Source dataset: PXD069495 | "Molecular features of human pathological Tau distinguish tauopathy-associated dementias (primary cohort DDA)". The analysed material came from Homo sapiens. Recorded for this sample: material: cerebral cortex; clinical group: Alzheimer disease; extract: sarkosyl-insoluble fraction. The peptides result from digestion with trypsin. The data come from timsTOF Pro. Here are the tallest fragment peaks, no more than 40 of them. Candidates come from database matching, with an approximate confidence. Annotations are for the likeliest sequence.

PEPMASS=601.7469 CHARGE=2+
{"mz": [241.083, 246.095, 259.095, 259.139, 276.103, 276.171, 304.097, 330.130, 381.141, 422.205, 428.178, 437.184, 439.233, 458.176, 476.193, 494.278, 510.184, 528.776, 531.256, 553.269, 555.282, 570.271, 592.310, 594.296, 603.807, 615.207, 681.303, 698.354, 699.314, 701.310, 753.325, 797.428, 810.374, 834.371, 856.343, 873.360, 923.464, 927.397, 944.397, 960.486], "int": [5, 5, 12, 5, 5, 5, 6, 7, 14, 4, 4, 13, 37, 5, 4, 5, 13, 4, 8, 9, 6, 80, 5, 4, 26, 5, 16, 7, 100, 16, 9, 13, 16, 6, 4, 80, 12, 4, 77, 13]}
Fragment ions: 439.233 (y3), 570.271 (y4), 699.314 (y5), 873.360 (y6), 437.184 (y6 2+), 944.397 (y7), 259.095 (b2), 330.130 (b3), 259.139 (y2-NH3), 422.205 (y3-NH3), 681.303 (y5-H2O), 856.343 (y6-NH3), 428.178 (y6-H2O 2+), 241.083 (b2-H2O), 615.207 (b5-H2O), 276.103 (internal C[+71.0371]E-CO), 304.097 (internal C[+71.0371]E)
Proposed sequence: EEAC[+71.0371]EMYTR 99%
Molecular formula: C48H75N13O19S2; Theoretical neutral mass: 1201.4744 Da; Mass error: +4.1 ppm; Intensity explained: 69%; Protein: Beta-soluble NSF attachment protein (NAPB, Q9H115); Location: 39-47; Protein's organism: Homo sapiens; Observed mass: 1201.479 Da; Peptide ends: one end was not made by the enzyme; Order not shown by the fragments: Y7-R9